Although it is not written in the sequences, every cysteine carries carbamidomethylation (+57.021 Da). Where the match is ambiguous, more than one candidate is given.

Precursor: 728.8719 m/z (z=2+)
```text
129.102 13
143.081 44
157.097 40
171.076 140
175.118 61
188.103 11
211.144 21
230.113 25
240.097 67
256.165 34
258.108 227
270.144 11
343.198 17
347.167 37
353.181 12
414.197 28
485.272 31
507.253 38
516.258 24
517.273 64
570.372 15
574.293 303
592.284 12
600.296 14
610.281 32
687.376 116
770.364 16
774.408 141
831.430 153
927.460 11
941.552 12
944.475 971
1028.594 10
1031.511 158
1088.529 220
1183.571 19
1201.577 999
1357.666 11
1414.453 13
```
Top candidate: VGVP(ox)GSP(ox)GSIGGIGDR, probability 0.90
PTMs: oxidation on P4 and oxidation on P7 | Mass error: -1.7 ppm | Matched intensity: 94% | Bond coverage: 13 of 15 | Source protein: Putative collagen alpha-1(V) chain (A0A5K4FDX2) | Position in protein: 532-547 | Precursor neutral mass: 1455.729 Da | Order taken from the database: G12-I13, G14-D15
Fragment ions: 175.12 is y1; 347.17 is y3; 517.27 is y5; 574.29 is y6; 687.38 is y7; 774.41 is y8; 831.43 is y9; 944.48 is y10; 1031.51 is y11; 516.26 is y11^2; 1088.53 is y12; 1201.58 is y13; 1357.67 is y15; 157.10 is b2; 256.17 is b3; 770.36 is b9; 507.25 is y11-H2O^2; 1183.57 is y13-H2O; 592.28 is y13-H2O^2; 129.10 is a2; 143.08 is internal-P(ox)G-CO; 171.08 is internal-P(ox)G; 240.10 is internal-P(ox)GS-H2O; 258.11 is internal-P(ox)GS; 270.14 is internal-GVP(ox)

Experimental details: organism=Schistosoma mansoni. Digestion enzyme: trypsin. Acquisition instrument: Q Exactive HF.